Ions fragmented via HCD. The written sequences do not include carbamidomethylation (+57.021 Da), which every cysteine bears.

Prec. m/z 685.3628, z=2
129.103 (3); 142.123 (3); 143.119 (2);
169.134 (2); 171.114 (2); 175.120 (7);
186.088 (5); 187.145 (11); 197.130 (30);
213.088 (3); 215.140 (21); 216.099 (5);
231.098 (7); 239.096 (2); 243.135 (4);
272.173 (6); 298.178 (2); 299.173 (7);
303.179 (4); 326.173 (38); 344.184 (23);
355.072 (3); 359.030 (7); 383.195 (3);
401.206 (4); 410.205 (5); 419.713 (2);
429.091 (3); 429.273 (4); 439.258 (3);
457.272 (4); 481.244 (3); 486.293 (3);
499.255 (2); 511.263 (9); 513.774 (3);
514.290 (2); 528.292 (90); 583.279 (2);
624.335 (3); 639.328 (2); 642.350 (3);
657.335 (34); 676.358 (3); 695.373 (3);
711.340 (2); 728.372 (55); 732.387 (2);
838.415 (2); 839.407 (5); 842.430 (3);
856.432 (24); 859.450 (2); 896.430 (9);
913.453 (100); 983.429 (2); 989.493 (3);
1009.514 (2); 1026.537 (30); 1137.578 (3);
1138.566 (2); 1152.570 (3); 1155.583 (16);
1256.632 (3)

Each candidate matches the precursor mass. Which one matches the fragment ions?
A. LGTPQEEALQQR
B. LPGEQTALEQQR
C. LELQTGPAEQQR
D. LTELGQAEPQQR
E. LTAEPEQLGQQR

Best fit: D
Matched b and y ions: 4 for A, 3 for B, 6 for C, 17 for D and 5 for E.

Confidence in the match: 99%
Annotated peaks: 175.12 [y1], 303.18 [y2], 528.29 [y4], 657.34 [y5], 728.37 [y6], 856.43 [y7], 913.45 [y8], 1026.54 [y9], 513.77 [y9^2], 1155.58 [y10], 1256.63 [y11], 215.14 [b2], 344.18 [b3], 457.27 [b4], 514.29 [b5], 642.35 [b6], 842.43 [b8], 511.26 [y4-NH3], 639.33 [y5-H2O], 711.34 [y6-NH3], 838.42 [y7-H2O], 839.41 [y7-NH3], 419.71 [y7-H2O^2], 896.43 [y8-NH3], 1009.51 [y9-NH3], 1137.58 [y10-H2O], 197.13 [b2-H2O], 326.17 [b3-H2O], 439.26 [b4-H2O], 624.34 [b6-H2O], 695.37 [b7-H2O], 187.15 [a2], 429.27 [a4], 486.29 [a5], 676.36 [p-H2O^2], 143.12 [LG-CO internal], 171.11 [LG internal], 186.09 [GQ internal], 213.09 [TE-H2O internal], 231.10 [TE internal], 243.14 [EL internal], 299.17 [LGQ internal], 401.21 [TELG internal]